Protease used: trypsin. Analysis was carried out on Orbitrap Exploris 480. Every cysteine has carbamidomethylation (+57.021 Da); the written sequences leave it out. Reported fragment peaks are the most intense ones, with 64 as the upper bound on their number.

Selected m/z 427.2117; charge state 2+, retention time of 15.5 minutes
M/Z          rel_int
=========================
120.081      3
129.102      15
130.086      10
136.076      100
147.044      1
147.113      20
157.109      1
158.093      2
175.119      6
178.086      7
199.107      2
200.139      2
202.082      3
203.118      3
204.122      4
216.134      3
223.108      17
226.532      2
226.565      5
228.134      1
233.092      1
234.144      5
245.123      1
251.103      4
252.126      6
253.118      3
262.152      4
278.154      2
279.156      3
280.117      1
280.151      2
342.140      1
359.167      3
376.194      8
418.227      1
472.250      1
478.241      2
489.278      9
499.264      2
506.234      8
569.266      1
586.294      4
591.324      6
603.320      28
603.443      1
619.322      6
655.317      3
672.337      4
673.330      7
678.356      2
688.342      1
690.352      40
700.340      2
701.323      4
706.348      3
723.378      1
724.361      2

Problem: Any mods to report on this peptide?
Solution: No, there is none to report.

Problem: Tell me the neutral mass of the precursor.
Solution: Evaluating 2 × (m/z − 1.00728) gives 852.409 Da.

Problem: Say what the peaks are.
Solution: 175.119 y1 +R, 262.152 y2 +S, 376.194 y3 +N, 489.278 y4 +L, 603.320 y5 +N, 690.352 y6 +S, 251.103 b2 +YS, 157.109 y1-H2O, 158.093 y1-NH3, 245.123 y2-NH3, 359.167 y3-NH3, 472.250 y4-NH3, 586.294 y5-NH3, 672.337 y6-H2O, 673.330 y6-NH3, 233.092 b2-H2O, 223.108 a2, 200.139 internal NL-CO, 202.082 internal SN, 228.134 internal NL, 136.076 imm(Y)

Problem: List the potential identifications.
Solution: YSNLNSR - 0.99